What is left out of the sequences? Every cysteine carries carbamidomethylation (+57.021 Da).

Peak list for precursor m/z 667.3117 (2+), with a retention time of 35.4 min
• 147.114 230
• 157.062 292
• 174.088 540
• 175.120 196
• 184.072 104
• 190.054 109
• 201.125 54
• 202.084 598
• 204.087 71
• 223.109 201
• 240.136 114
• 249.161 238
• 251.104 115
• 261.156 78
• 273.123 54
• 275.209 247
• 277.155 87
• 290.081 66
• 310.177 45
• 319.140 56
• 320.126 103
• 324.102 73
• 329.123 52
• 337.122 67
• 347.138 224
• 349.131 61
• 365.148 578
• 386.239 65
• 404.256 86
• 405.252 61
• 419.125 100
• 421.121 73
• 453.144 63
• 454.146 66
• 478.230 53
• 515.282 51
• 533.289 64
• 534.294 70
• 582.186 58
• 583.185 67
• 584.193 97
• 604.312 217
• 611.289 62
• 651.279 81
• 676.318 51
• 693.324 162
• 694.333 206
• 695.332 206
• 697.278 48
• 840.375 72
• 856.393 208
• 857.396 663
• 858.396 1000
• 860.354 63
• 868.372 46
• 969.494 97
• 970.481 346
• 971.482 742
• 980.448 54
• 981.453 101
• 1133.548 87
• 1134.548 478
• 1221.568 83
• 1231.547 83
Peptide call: NSYIYCEEKK (prob. 99%)
PTMs: only the fixed ones
Theoretical neutral mass: 1332.6020 Da
Mass error: +5.1 ppm
Share of listed intensity explained: 31%
Bonds covered: 7 of 9
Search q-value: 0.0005
Precursor neutral mass: 1332.609 Da
Order not fixed by the main ion series: N1-S2, C6-E7
Ion assignments:
m/z 147.114: y1
m/z 174.088: a2
m/z 184.072: b2-H2O
m/z 202.084: b2
m/z 275.209: y2
m/z 347.138: b3-H2O
m/z 365.148: b3
m/z 386.239: y3-H2O
m/z 404.256: y3
m/z 419.125: internal CEE
m/z 453.144: internal YCE
m/z 478.230: b4
m/z 515.282: y4-H2O
m/z 582.186: internal YCEE
m/z 693.324: y5
m/z 856.393: y6

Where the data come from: Derived from Bombyx mori. Experimental condition: material: whole animal; time: egg, freshly laid (white); stage: egg. The protease used was trypsin. Mass spectrometer Orbitrap Exploris 480, fragmentation HCD.